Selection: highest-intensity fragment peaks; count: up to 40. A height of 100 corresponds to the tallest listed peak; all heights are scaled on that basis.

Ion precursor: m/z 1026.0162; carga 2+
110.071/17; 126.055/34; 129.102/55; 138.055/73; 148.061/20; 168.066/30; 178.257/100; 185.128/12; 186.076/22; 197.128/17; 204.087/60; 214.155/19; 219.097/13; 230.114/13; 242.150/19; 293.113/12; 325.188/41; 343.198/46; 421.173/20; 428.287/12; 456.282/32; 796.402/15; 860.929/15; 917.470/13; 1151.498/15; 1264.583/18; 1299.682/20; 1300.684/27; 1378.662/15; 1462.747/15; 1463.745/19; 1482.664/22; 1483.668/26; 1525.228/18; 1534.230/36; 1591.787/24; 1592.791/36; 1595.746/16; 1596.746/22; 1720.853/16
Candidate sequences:
* LTQLLNNMRSQYEQLAE [firm]
Modified residues: none | Theoretical neutral mass: 2050.0153 Da | Share of listed intensity explained: 42% | Protein: Keratin, type I cytoskeletal 10 (KRT10, P13645) | Position in protein: 314-330 | Order taken from the database: L1-Q3, N6-Q11, Q14-L15
Fragment assignments: y(1) (148.061), b(2)-H2O (197.128), y(2) (219.097), b(3)-H2O (325.188), b(3) (343.198), int. QYE (421.173), a(4) (428.287), b(4) (456.282), b(13)(2+) (796.402), b(11) (1299.682), b(11) isotope (1300.684), b(12) (1462.747), b(12) isotope (1463.745), y(12) (1482.664), y(12) isotope (1483.668), b(13) (1591.787), b(13) isotope (1592.791), y(13) (1595.746), y(13) isotope (1596.746)

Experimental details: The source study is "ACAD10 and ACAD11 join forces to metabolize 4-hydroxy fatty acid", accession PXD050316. This one is from Homo sapiens. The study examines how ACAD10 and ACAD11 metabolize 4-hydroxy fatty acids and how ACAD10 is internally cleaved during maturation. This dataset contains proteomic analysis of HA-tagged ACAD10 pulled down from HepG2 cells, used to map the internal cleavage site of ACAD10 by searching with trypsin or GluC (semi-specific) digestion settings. The sample: material: cell lysate affinity pull-down; extract: anti-HA pull-down. The enzyme used for digestion was Glu-C. Instrument and fragmentation method: Orbitrap Fusion Lumos, HCD.